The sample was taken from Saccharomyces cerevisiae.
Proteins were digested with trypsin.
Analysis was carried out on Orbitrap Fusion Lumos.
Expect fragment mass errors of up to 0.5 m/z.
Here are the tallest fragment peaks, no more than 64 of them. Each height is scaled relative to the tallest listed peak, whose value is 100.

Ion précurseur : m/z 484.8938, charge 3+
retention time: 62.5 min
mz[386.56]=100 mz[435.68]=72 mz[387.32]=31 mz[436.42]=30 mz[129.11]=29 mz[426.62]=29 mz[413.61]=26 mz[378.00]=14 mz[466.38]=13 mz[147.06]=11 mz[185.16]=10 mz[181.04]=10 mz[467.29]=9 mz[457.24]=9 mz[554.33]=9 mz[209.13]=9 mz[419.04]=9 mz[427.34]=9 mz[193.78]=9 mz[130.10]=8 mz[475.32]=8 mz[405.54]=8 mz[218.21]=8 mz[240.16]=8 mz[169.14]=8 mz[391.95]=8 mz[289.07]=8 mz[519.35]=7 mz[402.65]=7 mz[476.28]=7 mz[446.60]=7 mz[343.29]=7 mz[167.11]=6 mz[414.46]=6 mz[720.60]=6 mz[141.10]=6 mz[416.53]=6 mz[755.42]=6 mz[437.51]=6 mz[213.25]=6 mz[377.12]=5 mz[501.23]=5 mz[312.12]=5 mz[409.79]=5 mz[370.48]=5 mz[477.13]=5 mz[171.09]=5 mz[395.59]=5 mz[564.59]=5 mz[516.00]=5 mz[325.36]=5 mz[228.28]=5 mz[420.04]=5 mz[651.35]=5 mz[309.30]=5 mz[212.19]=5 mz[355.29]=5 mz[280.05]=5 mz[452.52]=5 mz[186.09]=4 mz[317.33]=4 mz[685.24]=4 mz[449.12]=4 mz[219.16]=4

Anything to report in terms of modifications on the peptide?
Yes, the following: phosphorylation on T5 and phosphorylation on S7.

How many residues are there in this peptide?
13 amino acid residues.

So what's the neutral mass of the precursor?
Multiplying (m/z − 1.00728) by 3 gives a neutral mass of 1451.660 Da.

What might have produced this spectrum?
* EPVKT(+79.97)PS(+79.97)PAPAAK	99%

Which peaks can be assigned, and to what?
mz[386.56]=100 [y4] mz[435.68]=72 [?] mz[387.32]=31 [?] mz[436.42]=30 [?] mz[129.11]=29 [y1-H2O] mz[426.62]=29 [?] mz[413.61]=26 [?] mz[378.00]=14 [?] mz[466.38]=13 [?] mz[147.06]=11 [y1] mz[185.16]=10 [?] mz[181.04]=10 [?] mz[467.29]=9 [?] mz[457.24]=9 [y5] mz[554.33]=9 [y6] mz[209.13]=9 [b2-H2O] mz[419.04]=9 [?] mz[427.34]=9 [?] mz[193.78]=9 [y4²⁺] mz[130.10]=8 [?] mz[475.32]=8 [?] mz[405.54]=8 [?] mz[218.21]=8 [y2] mz[240.16]=8 [?] mz[169.14]=8 [?] mz[391.95]=8 [?] mz[289.07]=8 [y3] mz[519.35]=7 [?] mz[402.65]=7 [?] mz[476.28]=7 [?] mz[446.60]=7 [?] mz[343.29]=7 [?] mz[167.11]=6 [?] mz[414.46]=6 [?] mz[720.60]=6 [?] mz[141.10]=6 [?] mz[416.53]=6 [?] mz[755.42]=6 [?] mz[437.51]=6 [?] mz[213.25]=6 [?] mz[377.12]=5 [?] mz[501.23]=5 [?] mz[312.12]=5 [?] mz[409.79]=5 [?] mz[370.48]=5 [?] mz[477.13]=5 [?] mz[171.09]=5 [?] mz[395.59]=5 [?] mz[564.59]=5 [?] mz[516.00]=5 [?] mz[325.36]=5 [?] mz[228.28]=5 [?] mz[420.04]=5 [?] mz[651.35]=5 [?] mz[309.30]=5 [?] mz[212.19]=5 [?] mz[355.29]=5 [?] mz[280.05]=5 [?] mz[452.52]=5 [?] mz[186.09]=4 [?] mz[317.33]=4 [?] mz[685.24]=4 [?] mz[449.12]=4 [?] mz[219.16]=4 [?]

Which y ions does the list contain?
y1, y2, y3, y4, y5 and y6.